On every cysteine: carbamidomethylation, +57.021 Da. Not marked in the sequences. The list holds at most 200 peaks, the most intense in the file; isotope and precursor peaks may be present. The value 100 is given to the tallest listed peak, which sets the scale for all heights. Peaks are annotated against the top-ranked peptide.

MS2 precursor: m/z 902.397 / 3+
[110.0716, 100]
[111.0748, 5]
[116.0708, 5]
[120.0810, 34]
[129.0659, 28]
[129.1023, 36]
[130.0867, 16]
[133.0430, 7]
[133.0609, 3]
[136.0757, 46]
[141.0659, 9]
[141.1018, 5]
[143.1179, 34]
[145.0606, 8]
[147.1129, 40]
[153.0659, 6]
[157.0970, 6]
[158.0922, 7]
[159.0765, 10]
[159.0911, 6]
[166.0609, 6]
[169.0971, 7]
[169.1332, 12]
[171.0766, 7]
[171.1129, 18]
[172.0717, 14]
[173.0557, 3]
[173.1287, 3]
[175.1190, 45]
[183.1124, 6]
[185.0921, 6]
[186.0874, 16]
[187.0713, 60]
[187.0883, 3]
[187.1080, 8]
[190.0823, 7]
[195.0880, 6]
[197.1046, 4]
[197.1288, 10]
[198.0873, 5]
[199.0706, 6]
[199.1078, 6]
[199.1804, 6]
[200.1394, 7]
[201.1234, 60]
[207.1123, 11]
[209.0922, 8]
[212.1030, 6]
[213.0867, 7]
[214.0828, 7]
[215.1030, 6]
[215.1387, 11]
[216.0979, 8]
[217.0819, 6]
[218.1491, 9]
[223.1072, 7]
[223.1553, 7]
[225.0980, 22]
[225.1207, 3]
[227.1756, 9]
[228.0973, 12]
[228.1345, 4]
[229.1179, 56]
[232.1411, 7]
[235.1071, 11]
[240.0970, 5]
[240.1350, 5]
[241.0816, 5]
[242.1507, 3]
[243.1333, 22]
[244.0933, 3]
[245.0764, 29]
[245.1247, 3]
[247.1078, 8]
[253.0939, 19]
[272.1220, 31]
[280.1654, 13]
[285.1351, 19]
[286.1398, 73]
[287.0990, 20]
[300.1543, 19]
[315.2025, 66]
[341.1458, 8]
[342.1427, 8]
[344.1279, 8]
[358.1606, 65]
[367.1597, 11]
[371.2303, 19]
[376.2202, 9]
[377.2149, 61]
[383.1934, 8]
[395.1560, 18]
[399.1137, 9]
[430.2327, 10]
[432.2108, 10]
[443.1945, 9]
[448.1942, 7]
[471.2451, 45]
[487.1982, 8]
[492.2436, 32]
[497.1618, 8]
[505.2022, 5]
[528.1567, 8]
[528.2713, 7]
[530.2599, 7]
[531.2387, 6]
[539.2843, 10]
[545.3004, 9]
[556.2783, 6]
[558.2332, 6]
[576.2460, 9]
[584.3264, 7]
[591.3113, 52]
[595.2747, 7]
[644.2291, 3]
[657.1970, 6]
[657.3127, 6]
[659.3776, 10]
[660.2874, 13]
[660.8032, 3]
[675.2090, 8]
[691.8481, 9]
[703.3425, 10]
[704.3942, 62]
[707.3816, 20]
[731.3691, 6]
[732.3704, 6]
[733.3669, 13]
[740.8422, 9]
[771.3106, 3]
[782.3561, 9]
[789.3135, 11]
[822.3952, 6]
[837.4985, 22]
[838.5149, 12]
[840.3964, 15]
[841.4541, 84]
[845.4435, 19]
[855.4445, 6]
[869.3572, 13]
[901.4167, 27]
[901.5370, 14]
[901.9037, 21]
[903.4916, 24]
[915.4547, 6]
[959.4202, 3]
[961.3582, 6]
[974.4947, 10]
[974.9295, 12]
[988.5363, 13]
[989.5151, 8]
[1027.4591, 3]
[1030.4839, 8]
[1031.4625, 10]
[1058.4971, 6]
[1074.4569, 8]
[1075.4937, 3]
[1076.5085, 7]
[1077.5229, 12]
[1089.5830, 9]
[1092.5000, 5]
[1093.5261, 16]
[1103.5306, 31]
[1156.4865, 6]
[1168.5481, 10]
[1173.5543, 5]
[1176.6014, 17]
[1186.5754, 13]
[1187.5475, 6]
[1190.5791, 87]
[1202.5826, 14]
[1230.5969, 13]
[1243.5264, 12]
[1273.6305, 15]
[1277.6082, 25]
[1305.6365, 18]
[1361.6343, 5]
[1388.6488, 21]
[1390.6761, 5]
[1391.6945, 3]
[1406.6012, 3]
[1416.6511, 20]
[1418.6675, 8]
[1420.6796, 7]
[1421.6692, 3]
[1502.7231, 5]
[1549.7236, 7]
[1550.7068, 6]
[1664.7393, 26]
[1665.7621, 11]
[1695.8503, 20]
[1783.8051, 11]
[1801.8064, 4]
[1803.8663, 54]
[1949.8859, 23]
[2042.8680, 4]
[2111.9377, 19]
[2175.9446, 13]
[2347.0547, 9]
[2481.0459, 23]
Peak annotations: y(1) +R 175.1190; y(3) +TT 377.2149; y(4) +D 492.2436; y(5) +V 591.3113; y(6) +L 704.3942; y(7) +H 841.4541; y(10) +STF 1176.6014; y(11) +E 1305.6365; y(12) +D 1420.6796; y(13) +E 1549.7236; y(14) +D 1664.7393; y(15) +H 1801.8064; y(16)++ +F 974.9295; y(17) +Y 2111.9377; b(2) +GA 129.0659; b(3) +G 186.0874; y(15)-H2O 1783.8051; b(5)-H2O 342.1427; b(6)-H2O 505.2022; b(7)-H2O 576.2460; a(3) 158.0922; int. AGS-H2O 198.0873; int. AGS 216.0979; int. GSSY 395.1560; int. HDED 497.1618; imm(H) 110.0716; imm(F) 120.0810; imm(Y) 136.0757; imm(H) iso1 111.0748; b(3) iso1 187.0883
Peptide call: GAGSSYAYFHDEDESTFHLVDTTR [very high]
PTMs: none; Explained intensity: 25%; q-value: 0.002

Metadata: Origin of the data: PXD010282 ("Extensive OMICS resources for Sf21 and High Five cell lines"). The study covers Spodoptera frugiperda and Trichoplusia ni. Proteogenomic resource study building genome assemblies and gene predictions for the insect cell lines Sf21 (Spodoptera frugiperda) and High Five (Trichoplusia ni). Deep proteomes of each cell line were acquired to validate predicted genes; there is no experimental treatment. Conditions of this sample: strain: Sf21; material: cells; extract: tryptic peptides, high pH reversed-phase prefractionated; method: MaxQuant Andromeda peak list, HCD FTMS. The enzyme used for digestion was trypsin. The peak lists were processed by MaxQuant, which moves fragments of known charge to their 1+ m/z.